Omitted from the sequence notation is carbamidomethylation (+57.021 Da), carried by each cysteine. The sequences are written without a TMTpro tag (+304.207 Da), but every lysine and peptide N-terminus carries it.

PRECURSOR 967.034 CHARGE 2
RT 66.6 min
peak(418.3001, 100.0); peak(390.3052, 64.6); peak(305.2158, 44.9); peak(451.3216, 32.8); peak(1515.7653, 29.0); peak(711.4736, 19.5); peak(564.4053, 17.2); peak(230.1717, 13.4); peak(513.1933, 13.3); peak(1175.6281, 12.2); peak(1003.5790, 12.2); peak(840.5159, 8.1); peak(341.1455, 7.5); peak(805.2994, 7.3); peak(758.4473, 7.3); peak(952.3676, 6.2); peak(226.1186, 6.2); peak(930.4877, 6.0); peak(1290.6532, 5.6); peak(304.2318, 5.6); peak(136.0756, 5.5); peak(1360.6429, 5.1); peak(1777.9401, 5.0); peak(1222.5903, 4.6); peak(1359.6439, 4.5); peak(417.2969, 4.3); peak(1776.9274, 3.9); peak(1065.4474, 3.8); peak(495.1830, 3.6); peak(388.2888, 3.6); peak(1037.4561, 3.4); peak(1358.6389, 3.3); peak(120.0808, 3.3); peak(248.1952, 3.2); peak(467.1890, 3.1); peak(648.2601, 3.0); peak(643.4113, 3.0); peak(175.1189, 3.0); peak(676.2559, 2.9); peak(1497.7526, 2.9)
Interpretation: IPQDGDYEFLK, very strong
Modifications: only the fixed ones
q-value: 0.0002
Protein: Serine/threonine-protein kinase 4 (STK4, Q13043)
Residues: 427-437
Neutral mass: 1932.053 Da
Peak identities:
immonium F 120.0808
immonium Y 136.0756
internal PQ 226.1186
whole tag 305.2158
internal PQD 341.1455
a1 390.3052
b1 418.3001
y1 451.3216
internal PQDGD 513.1933
y2 564.4053
b3 643.4113
internal PQDGDY 676.2559
y3 711.4736
y4 840.5159
b6 930.4877
y5 1003.5790
y7 1175.6281
b8 1222.5903
y8 1290.6532
y10-18 1497.7526
y10 1515.7653

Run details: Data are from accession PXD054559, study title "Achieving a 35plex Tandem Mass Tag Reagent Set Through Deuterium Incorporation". The sample derives from Homo sapiens. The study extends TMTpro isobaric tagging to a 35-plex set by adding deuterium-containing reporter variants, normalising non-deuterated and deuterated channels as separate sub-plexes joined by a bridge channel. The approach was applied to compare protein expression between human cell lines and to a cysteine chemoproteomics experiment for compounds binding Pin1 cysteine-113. Peptides were generated by digestion with trypsin. The fragments were produced by HCD.